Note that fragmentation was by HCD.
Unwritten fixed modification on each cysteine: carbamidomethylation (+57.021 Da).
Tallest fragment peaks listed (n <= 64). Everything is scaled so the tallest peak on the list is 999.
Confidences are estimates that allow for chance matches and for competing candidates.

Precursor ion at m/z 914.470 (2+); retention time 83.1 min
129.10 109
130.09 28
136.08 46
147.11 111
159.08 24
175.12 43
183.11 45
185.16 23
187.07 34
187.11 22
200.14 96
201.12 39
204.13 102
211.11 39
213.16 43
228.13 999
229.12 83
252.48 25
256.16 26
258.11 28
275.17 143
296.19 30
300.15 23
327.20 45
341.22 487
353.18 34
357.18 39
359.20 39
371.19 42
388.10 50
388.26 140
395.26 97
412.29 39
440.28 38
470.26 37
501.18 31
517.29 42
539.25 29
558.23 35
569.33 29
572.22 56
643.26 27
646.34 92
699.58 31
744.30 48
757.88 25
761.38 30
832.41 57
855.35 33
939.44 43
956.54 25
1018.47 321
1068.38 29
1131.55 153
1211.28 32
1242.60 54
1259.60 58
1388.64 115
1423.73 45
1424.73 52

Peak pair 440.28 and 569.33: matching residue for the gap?
The interval measures 129.05 and matches glutamate (E), residue mass 129.04.

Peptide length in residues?
It has 17 residues.

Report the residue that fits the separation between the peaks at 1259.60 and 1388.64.
The gap equals 129.04 and corresponds to glutamate (E), which has a residue mass of 129.04.

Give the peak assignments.
147.11 → y1 +K
204.13 → y2 +G
275.17 → y3 +A
388.26 → y4 +L
517.29 → y5 +E
646.34 → y6 +E
761.38 → y7 +D
832.41 → y8 +A
1018.47 → y10 +GE
1131.55 → y11 +L
1259.60 → y12 +Q
1388.64 → y13 +E
228.13 → b2 +LN
341.22 → b3 +L
440.28 → b4 +V
569.33 → b5 +E
129.10 → y1-H2O
130.09 → y1-NH3
187.11 → y2-NH3
1242.60 → y12-NH3
211.11 → b2-NH3
200.14 → a2
412.29 → a4
159.08 → internal-GE-CO
185.16 → internal-LV-CO
187.07 → internal-GE
201.12 → internal-VE-CO
213.16 → internal-LV
229.12 → internal-VE
258.11 → internal-EQ
300.15 → internal-LGE
327.20 → internal-NLV
353.18 → internal-EQL-H2O
371.19 → internal-EQL
470.26 → internal-LVEQ

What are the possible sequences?
LNLVEQLGEADEELAGK
Match confidence: confident, 99%